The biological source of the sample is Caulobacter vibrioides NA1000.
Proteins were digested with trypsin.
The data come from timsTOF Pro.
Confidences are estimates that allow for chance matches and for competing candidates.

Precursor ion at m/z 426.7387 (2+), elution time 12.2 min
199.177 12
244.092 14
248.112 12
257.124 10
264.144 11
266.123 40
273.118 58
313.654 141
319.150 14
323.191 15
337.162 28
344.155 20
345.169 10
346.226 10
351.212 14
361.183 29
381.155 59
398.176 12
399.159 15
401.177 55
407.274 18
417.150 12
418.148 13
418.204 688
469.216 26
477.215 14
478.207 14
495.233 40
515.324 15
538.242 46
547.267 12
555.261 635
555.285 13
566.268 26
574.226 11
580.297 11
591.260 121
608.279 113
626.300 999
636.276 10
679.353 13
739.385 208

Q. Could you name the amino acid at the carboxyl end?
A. Arginine (R)

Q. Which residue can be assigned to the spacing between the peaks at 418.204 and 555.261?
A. Peak-to-peak difference 137.057; matches histidine (H), residue mass 137.059.

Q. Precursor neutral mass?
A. 851.463 Da, where the mass equals 2 times (m/z − 1.00728).

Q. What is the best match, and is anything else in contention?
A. {"LIAHGADR": "99%"}

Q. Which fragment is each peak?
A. y6 = 626.300; y4 = 418.204; y5 = 555.261; y7 = 739.385; y6 2+ = 313.654; y2-NH3 = 273.118; y4-NH3 = 401.177; y5-NH3 = 538.242; int AHG = 266.123; y3 = 361.183; int AHGA = 337.162; y3-NH3 = 344.155; int GAD = 244.092

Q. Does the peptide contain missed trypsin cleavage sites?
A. The peptide contains none.

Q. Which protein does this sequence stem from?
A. Methylcrotonyl-CoA carboxylase biotin-containing subunit (CCNA_02250, A0A0H3C9X8), residues 393 to 400.